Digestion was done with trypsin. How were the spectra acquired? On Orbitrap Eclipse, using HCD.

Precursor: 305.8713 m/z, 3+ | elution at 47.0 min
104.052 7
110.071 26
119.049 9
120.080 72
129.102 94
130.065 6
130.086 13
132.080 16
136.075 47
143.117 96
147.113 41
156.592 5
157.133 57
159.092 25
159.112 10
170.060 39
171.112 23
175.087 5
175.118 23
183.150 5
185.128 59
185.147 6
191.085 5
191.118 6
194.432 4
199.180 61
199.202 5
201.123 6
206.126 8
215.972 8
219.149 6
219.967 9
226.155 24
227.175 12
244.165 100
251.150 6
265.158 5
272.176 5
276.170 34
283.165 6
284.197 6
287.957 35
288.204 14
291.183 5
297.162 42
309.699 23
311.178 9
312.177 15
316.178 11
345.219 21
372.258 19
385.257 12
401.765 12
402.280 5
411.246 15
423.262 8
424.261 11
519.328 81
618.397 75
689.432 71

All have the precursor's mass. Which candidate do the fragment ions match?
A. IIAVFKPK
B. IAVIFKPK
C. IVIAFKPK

Answer: A (IIAVFKPK). Match counts for b and y ions: 11 for A, 8 for B and 6 for C.

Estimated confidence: 0.99
Peak identities: 120.080 -> immonium F, 129.102 -> y1-18, 130.086 -> y1-17, 143.117 -> int. AV-28, 147.113 -> y1, 157.133 -> int. IA-28, 171.112 -> int. AV, 185.128 -> int. IA, 199.180 -> a2, 226.155 -> y2-18, 227.175 -> b2, 244.165 -> y2, 276.170 -> int. FK, 284.197 -> int. IAV, 309.699 -> y5^2+, 345.219 -> y6^2+, 372.258 -> y3, 385.257 -> b7^2+, 401.765 -> y7^2+, 519.328 -> y4, 618.397 -> y5, 689.432 -> y6